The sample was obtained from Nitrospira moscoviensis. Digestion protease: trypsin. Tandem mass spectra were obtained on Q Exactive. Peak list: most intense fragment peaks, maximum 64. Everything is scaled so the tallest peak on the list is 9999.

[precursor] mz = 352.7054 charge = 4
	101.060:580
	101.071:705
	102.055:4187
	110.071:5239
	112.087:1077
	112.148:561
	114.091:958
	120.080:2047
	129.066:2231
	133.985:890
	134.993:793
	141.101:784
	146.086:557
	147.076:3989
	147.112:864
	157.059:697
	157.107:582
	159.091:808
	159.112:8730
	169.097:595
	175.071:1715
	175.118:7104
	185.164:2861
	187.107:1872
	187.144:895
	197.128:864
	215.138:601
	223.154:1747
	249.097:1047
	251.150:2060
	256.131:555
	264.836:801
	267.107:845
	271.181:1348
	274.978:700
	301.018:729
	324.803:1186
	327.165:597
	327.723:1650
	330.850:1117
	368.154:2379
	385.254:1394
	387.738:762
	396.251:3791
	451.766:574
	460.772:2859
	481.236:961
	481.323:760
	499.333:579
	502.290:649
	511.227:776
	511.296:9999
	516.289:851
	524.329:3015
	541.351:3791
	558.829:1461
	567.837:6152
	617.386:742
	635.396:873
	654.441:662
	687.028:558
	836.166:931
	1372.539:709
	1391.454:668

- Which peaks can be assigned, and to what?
  immonium E 102.055; immonium H 110.071; immonium R-NH3 112.087; a2 147.076; b2-H2O 157.059; y1-H2O 157.107; int SV-CO 159.112; int SV-H2O 169.097; b2 175.071; y1 175.118; int SV 187.107; int LT-CO 187.144; int LT-H2O 197.128; int LT 215.138; int HL-CO 223.154; int EH-H2O 249.097; int HL 251.150; b3-H2O 256.131; int EH 267.107; y4^2 271.181; y5^2 327.723; int TEH 368.154; y6-NH3^2 387.738; y6^2 396.251; y7-H2O^2 451.766; y7^2 460.772; int LTEH 481.236; y8-H2O^2 502.290; y8^2 511.296; y4-NH3 524.329; y4 541.351; y9-H2O^2 558.829; y9^2 567.837; y5 654.441

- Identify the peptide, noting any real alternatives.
  1. SSVLTEHLPIRR [0.99]

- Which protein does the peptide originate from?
  Vitamin B12-dependent ribonucleotide reductase (nrdJ, A0A0K2GCN6), residues 1094 to 1105.